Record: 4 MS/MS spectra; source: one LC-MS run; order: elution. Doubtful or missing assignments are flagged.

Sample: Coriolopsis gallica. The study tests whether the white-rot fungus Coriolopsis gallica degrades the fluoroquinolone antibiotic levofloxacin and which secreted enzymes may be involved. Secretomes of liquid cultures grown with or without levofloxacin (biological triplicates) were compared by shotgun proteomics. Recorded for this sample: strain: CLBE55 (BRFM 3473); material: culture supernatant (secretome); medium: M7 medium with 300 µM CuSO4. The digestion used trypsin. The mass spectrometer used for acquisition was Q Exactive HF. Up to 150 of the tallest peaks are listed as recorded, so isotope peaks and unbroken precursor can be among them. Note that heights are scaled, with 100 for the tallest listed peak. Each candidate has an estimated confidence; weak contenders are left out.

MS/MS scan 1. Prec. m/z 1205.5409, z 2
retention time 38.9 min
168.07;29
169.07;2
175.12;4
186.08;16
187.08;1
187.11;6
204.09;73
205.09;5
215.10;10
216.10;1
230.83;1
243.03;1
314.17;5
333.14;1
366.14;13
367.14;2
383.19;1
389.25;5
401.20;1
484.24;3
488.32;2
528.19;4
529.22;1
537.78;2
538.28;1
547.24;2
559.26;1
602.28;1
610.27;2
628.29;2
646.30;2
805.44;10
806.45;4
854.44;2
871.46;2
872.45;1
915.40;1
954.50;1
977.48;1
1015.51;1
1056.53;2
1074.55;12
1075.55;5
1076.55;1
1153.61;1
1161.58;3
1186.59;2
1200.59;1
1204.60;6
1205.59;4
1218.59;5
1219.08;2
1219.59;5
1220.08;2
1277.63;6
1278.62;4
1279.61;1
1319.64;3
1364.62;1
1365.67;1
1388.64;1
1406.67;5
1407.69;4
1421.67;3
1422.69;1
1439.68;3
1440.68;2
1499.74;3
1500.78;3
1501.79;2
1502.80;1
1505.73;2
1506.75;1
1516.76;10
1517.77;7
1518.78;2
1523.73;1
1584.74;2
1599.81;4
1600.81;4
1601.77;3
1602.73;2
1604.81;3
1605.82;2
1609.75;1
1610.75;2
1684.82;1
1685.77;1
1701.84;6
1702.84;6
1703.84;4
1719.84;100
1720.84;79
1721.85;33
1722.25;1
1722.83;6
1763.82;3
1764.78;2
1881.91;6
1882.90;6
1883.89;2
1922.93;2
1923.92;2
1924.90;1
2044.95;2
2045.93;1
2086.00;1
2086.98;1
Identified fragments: ox HexNAc-2H2O (168.07), ox HexNAc-2H2O iso1 (169.07), y(1) (175.12), ox HexNAc-H2O (186.08), ox HexNAc-H2O iso1 (187.08), a(2) (187.11), ox HexNAc (204.09), ox HexNAc iso1 (205.09), b(2) (215.10), b(2) iso1 (216.10), b(3) (314.17), int. STGS (333.14), ox HexHexNAc (366.14), ox HexHexNAc iso1 (367.14), b(4)-H2O (383.19), y(3) (389.25), b(4) (401.20), b(5)-H2O (484.24), y(4) (488.32), ox Hex2HexNAc (528.19), b(6) (559.26), b(7)-H2O (628.29), b(7) (646.30), y(8)-NH3 (854.44), y(8) (871.46), y(8) iso1 (872.45), y(10) (1015.51), Y0 (1516.76), Y0 iso1 (1517.77), Y0 iso2 (1518.78), Y1 (1719.84), Y1 iso1 (1720.84), Y1 iso2 (1721.85), Y1 iso3 (1722.83), Y2 (1922.93), Y2 iso1 (1923.92), Y2 iso2 (1924.90)
Peptide call: DVVSTGSPGDN(HexNAc2Hex3)VTIR via the M+1 peak (90%)

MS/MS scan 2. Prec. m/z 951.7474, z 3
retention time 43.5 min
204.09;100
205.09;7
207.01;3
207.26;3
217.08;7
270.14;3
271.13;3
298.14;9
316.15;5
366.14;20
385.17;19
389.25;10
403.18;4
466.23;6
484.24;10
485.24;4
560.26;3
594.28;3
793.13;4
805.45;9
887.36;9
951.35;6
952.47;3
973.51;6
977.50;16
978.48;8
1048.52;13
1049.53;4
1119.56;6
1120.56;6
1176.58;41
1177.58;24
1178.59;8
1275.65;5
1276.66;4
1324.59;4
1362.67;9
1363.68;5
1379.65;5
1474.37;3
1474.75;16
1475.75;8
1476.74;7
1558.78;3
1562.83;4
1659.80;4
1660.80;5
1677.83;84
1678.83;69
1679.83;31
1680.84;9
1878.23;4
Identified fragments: ox HexNAc (204.09), ox HexNAc iso1 (205.09), b(2) (217.08), b(3)-H2O (298.14), b(3) (316.15), ox HexHexNAc (366.14), b(4)-H2O (385.17), y(3) (389.25), b(4) (403.18), b(5)-H2O (484.24), b(5)-H2O iso1 (485.24), y(10) (973.51), Y0 (1474.75), Y0 iso1 (1475.75), Y0 iso2 (1476.74), Y1 (1677.83), Y1 iso1 (1678.83), Y1 iso2 (1679.83), Y1 iso3 (1680.84)
Peptide call: DTVSVGAAGDN(HexNAc2Hex6)VTIR (90%)

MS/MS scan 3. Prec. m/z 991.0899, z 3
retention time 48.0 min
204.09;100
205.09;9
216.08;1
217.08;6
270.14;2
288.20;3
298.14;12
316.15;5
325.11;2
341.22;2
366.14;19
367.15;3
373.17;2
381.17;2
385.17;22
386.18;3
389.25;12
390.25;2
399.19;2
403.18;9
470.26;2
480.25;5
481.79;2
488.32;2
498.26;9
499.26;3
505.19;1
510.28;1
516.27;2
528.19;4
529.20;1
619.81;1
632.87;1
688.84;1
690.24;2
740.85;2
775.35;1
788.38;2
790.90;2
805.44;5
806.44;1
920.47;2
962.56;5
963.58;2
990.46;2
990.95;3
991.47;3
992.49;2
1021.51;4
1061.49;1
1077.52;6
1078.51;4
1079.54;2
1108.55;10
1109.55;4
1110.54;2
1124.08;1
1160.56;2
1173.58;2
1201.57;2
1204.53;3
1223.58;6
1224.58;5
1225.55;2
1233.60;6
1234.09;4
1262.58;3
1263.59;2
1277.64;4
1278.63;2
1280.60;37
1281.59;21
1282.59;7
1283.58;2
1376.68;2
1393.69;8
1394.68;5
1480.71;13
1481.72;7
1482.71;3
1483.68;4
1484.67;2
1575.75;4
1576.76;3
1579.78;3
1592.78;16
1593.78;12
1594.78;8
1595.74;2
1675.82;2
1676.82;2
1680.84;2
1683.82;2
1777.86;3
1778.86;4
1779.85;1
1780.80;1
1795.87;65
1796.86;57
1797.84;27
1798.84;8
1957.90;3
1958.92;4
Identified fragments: ox HexNAc (204.09), ox HexNAc iso1 (205.09), b(2) (217.08), y(2) (288.20), b(3)-H2O (298.14), b(3) (316.15), ox HexHexNAc (366.14), ox HexHexNAc iso1 (367.15), int. SIGD (373.17), b(4)-H2O (385.17), b(4)-H2O iso1 (386.18), y(3) (389.25), y(3) iso1 (390.25), b(4) (403.18), y(4) (488.32), b(5)-H2O (498.26), b(5)-H2O iso1 (499.26), b(5) (516.27), ox Hex2HexNAc (528.19), ox Hex2HexNAc iso1 (529.20), y(13)++ (688.84), b(8) (775.35), y(10) (1077.52), y(10) iso1 (1078.51), y(11)-NH3 (1173.58), b(12) (1204.53), y(12) (1277.64), y(12) iso1 (1278.63), y(13) (1376.68), Y0 (1592.78), Y0 iso1 (1593.78), Y0 iso2 (1594.78), Y1 (1795.87), Y1 iso1 (1796.86), Y1 iso2 (1797.84), Y1 iso3 (1798.84)
Peptide call: DTVSIGDSTDN(HexNAc2Hex6)VTIR (90%)

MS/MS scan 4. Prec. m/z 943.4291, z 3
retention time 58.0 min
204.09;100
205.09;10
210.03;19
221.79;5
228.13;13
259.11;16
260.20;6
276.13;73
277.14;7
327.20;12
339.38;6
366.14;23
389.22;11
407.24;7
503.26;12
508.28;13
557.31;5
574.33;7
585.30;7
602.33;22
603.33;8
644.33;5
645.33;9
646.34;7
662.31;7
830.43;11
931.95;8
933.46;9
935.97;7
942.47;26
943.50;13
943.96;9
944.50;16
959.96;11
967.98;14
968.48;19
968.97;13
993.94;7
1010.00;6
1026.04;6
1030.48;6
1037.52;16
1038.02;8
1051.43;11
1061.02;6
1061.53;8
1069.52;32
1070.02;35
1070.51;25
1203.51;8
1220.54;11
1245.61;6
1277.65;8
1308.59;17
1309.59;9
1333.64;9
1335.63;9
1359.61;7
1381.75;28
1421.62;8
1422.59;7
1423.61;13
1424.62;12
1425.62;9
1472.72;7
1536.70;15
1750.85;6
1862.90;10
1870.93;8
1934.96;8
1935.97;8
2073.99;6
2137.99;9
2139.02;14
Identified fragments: no ion series assigned
Peptide call: unassigned